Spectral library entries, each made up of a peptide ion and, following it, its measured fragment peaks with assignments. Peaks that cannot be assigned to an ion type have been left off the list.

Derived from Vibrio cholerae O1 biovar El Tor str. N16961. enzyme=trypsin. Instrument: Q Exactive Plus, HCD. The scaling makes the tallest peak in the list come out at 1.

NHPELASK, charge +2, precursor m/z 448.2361
[
102.0549 ... 0.143 = E immonium
110.0711 ... 0.398 = H immonium
129.1019 ... 0.406 = y1-H2O
130.0861 ... 0.185 = y1-NH3
147.1124 ... 0.231 = y1
201.1227 ... 0.122 = y4-NH3^2
224.1132 ... 0.144 = a2
227.1019 ... 0.166 = PE internal
234.1441 ... 0.161 = y2
235.0818 ... 0.751 = b2-NH3
252.1083 ... 0.713 = b2
305.1821 ... 0.114 = y3
340.1858 ... 0.159 = PEL internal
418.2646 ... 0.170 = y4
439.7225 ... 0.120 = precursor-NH3^2
547.3015 ... 0.102 = y5
644.3595 ... 1.000 = y6
]
Posterior probability: 0.99

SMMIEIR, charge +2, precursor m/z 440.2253
[
104.0529 ... 0.239 = M immonium
158.0919 ... 0.061 = y1-NH3
175.1189 ... 0.193 = y1
191.0845 ... 0.559 = a2
215.1378 ... 0.027 = IE-CO internal
217.1368 ... 0.104 = MI-CO internal
219.0798 ... 0.271 = b2
243.1343 ... 0.026 = IE internal
245.1310 ... 0.032 = MI internal
271.1756 ... 0.058 = y2-NH3
288.2026 ... 0.312 = y2
322.1870 ... 0.124 = y5-H2O^2
417.2447 ... 0.198 = y3
530.3281 ... 0.416 = y4
661.3695 ... 1.000 = y5
792.4101 ... 0.043 = y6
]
Posterior probability: 0.99